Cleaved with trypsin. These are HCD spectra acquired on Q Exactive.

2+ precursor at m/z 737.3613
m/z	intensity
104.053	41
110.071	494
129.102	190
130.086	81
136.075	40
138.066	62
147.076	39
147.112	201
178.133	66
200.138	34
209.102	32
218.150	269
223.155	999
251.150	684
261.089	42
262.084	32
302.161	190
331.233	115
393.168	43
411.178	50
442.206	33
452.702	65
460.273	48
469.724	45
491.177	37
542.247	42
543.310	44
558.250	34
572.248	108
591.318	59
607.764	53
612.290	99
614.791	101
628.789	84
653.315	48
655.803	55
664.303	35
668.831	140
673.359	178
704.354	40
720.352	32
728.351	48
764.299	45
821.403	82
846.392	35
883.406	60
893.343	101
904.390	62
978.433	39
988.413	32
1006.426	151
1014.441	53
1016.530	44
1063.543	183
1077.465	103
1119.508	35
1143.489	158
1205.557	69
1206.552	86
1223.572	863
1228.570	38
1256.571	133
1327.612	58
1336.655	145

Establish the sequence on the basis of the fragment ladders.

Precursor m/z 737.3613 at 2+ works out to 1472.708 Da neutral mass.

y series, read from the C-terminus, beginning at water plus a proton (19.018):
y1 147.112: +128.094 = K
y2 218.150: +71.038 = A
y3 331.233: +113.083 = L/I
y4 460.273: +129.040 = E
y5 591.318: +131.045 = M
y6 720.352: +129.034 = E
y7 821.403: +101.051 = T
y 1063.543: +242.140 = tentatively E + L/I, or K + N, order unknown
y 1223.572: +160.029 = C(+57.02)
y 1336.655: +113.083 = L/I
From: last y ion; to: whole peptide (MH+); difference: 137.06 = H

For the b series, read from the N-terminus and start from a proton (1.007):
b2 251.150: +250.143 = tentatively H + L/I, order unknown
b3 411.178: +160.028 = C(+57.02)
b 653.315: +242.137 = tentatively E + L/I, or K + N, order unknown
b 883.406: +230.091 = tentatively E + T, or M + V, order unknown
b 1014.441: +131.035 = M
b 1143.489: +129.048 = E
b 1256.571: +113.082 = L/I
b 1327.612: +71.041 = A
From the last b ion to the whole peptide (MH+ - H2O): 128.09 = K

These steps get as far as HLC(+57.02)[242.137 Da]TEMELAK, leaving the gaps open. L stands for leucine or isoleucine, which have the same mass.

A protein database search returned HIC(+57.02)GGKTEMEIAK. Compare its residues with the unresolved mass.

GGK accounts for the 242.137 gap (calc. 242.138).
The whole peptide comes to 1472.712 Da, against 1472.708 measured.

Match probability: 0.99
Identified fragments: imm M = 104.053; imm H = 110.071; y1-H2O = 129.102; y1-NH3 = 130.086; y1 = 147.112; y2-H2O = 200.138; y2 = 218.150; a2 = 223.155; b2 = 251.150; EM internal = 261.089; y3 = 331.233; b3-H2O = 393.168; b3 = 411.178; b8++ = 442.206; y4 = 460.273; TEME internal = 491.177; b10++ = 572.248; y5 = 591.318; y11++ = 612.290; b11++ = 628.789; b6 = 653.315; b12++ = 664.303; y12++ = 668.831; y6 = 720.352; prec-H2O++ = 728.351; y7 = 821.403; b8 = 883.406; b9 = 1014.441; y10 = 1063.543; b10 = 1143.489; y11-H2O = 1205.557; y11-NH3 = 1206.552; y11 = 1223.572; a11 = 1228.570; b11 = 1256.571; b12 = 1327.612; y12 = 1336.655